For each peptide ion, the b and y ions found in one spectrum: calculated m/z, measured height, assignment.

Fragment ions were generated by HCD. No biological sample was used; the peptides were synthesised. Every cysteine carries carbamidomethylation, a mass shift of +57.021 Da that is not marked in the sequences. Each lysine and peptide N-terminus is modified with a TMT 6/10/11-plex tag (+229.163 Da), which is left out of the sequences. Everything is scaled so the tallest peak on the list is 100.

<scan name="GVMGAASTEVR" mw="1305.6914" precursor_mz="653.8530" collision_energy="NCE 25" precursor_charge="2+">
<mz>274.187 1033.519 175.119 386.260 921.446 517.301 716.396 790.405 1132.587 287.192 803.428</mz>
<height>100 43 25 17 13 8 8 8 8 6 4</height>
<annotation>"y2" "b9" "y1" "b2" "y9" "b3" "b6" "y8" "b10" "b1" "b7"</annotation>
</scan>

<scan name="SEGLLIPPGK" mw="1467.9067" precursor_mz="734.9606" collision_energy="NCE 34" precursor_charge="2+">
<mz>627.403 729.434 842.518 616.350 530.350 740.487 446.245 433.297 503.266 376.276 317.202 853.571</mz>
<height>100 43 42 18 12 8 6 5 5 4 3 2</height>
<annotation>"y4" "b5" "b6" "b4" "y3" "y5" "b2" "y2" "b3" "y1" "b1" "y6"</annotation>
</scan>

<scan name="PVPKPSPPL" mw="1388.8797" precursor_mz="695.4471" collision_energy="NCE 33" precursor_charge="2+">
<mz>326.207 532.847 426.291 964.603 440.805 1064.687 229.155 880.602 581.373 1161.740 510.292 489.331 1063.671 867.550 413.239 482.805 629.900 523.344</mz>
<height>100 92 88 55 50 25 21 16 10 9 8 4 4 3 2 2 2 1</height>
<annotation>"y3" "b6^2" "b2" "y7" "b4^2" "b6" "y2" "b4" "b7^2" "b7" "y5" "b5^2" "y8" "y6" "y4" "y7^2" "b8^2" "b3"</annotation>
</scan>

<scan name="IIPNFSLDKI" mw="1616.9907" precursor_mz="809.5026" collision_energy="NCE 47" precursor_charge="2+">
<mz>343.254 489.360 456.338 604.387 804.503 667.434 717.471 951.571 1162.667</mz>
<height>100 26 22 6 3 2 2 2 2</height>
<annotation>"b1" "y2" "b2" "y3" "y5" "b4" "y4" "y6" "y8"</annotation>
</scan>

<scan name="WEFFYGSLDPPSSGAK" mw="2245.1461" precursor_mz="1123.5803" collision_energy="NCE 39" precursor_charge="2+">
<mz>872.504 545.292 692.361 839.429 775.451 416.250 376.276 1374.657 504.334 591.366 678.398 1002.492 447.313 1059.514 1146.546 987.531 1244.668 1259.630</mz>
<height>100 39 29 22 21 18 16 14 11 9 9 8 6 5 5 2 1 1</height>
<annotation>"y7" "b2" "b3" "b4" "y6" "b1" "y1" "b9" "y3" "y4" "y5" "b5" "y2" "b6" "b7" "y8" "y11" "b8"</annotation>
</scan>

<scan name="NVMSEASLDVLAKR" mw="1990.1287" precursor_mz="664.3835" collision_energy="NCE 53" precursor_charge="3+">
<mz>344.213 175.119 443.282 574.322 790.397 661.354 408.287 861.434 815.566 302.211 716.498 948.466 532.377 603.414 1176.577</mz>
<height>100 51 51 23 13 12 6 4 3 2 2 2 1 1 1</height>
<annotation>"b1" "y1" "b2" "b3" "b5" "b4" "y5^2" "b6" "y5" "y3^2" "y4" "b7" "y2" "y3" "b9"</annotation>
</scan>